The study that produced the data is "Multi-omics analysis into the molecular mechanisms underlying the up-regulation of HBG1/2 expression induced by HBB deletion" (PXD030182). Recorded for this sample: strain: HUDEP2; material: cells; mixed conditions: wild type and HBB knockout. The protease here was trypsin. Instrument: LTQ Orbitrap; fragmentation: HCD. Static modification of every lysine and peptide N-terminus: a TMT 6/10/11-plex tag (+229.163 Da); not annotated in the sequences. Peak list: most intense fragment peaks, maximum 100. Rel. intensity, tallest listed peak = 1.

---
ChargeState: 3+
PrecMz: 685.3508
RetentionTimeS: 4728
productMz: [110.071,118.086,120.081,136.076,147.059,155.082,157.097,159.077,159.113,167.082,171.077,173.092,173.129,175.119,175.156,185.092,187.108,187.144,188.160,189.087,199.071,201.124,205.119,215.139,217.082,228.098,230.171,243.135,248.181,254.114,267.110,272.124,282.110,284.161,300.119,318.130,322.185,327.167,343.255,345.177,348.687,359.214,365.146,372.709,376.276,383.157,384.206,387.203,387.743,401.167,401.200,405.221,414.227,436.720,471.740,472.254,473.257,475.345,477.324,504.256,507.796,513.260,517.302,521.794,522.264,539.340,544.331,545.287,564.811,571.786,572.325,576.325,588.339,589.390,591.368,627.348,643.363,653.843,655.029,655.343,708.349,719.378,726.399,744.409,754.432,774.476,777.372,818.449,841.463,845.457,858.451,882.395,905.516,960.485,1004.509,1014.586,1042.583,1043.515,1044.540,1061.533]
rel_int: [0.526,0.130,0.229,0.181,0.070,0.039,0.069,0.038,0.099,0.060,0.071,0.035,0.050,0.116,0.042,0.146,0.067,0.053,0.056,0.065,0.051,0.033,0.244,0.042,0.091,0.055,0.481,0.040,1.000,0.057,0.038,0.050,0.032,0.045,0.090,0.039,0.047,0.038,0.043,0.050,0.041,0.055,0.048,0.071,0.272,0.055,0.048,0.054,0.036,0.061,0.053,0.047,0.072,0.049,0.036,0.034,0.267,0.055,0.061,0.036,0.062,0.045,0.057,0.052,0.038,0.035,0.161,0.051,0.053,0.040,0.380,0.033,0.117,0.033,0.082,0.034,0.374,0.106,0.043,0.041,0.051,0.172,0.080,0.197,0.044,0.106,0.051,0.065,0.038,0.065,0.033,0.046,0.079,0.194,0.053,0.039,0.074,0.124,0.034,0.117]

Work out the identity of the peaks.
cleaved tag: 230.171
b3: 572.325
b4: 643.363
b2: 473.257
y2: 205.119
b5: 744.409
b7: 960.485
a3: 544.331
y1: 118.086
b8-H2O: 1043.515
b8: 1061.533
TTD-H2O internal: 300.119
b5-H2O: 726.399
y2-H2O: 187.108
b6: 845.457
b1: 359.214
y4-H2O: 345.177
TTD internal: 318.130

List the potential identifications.
ENVATTDTLESTTVGTSV, probability 99%

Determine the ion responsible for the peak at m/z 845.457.
The peak at m/z 845.457 is b6: the first 6 residues (ENVATT), charge 1+.

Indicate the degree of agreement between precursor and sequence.
The theoretical m/z is 685.3495, which gives an error of +1.9 ppm.